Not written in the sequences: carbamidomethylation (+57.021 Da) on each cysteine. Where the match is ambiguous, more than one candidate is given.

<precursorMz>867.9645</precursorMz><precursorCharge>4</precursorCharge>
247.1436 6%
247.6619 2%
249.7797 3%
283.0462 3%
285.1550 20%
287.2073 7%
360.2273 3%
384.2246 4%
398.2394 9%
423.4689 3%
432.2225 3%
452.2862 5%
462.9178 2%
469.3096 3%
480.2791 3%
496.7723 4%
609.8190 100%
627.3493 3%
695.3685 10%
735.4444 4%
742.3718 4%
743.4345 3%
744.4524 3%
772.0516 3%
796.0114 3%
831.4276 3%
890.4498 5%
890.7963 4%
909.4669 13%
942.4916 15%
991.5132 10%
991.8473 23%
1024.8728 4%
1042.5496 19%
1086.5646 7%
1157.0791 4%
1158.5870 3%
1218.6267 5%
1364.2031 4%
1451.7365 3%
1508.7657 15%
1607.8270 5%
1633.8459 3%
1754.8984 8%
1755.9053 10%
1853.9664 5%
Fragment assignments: 247.1436 [internal VF], 285.1550 [internal VGQ], 384.2246 [internal VGQV], 398.2394 [b4], 432.2225 [internal GQVF], 480.2791 [b5-NH3], 496.7723 [y8²⁺], 609.8190 [y10²⁺], 627.3493 [b6-NH3], 695.3685 [y18³⁺], 743.4345 [b7], 890.4498 [y24³⁺], 909.4669 [y25³⁺], 942.4916 [y26³⁺], 991.5132 [y27³⁺], 991.8473 [y27³⁺+i], 1042.5496 [y18²⁺], 1157.0791 [y20²⁺], 1218.6267 [y10]
Proposed peptides:
* LVGQVFVGGSVINDGPVRVLEDPENQPQPRPR (90%)
PTMs: none | Chemical formula: C152H246N46O47 | Monoisotopic mass: 3467.8273 Da | Bond coverage: 9 of 31 | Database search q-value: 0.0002 | Source protein: Methanethiol oxidase (SELENBP1, A0A671U4Y0) | Position in protein: 333-364 | Residues the ladder does not order: L1-Q4, G9-I12, N13-D14, G15-D22, P23-E24, N25-R32

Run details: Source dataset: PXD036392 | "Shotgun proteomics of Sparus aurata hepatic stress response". Species: Sparus aurata. Experimental condition: material: liver; trial: overcrowding; time: 54 days. Digestion: trypsin. The peptides were measured on Q Exactive.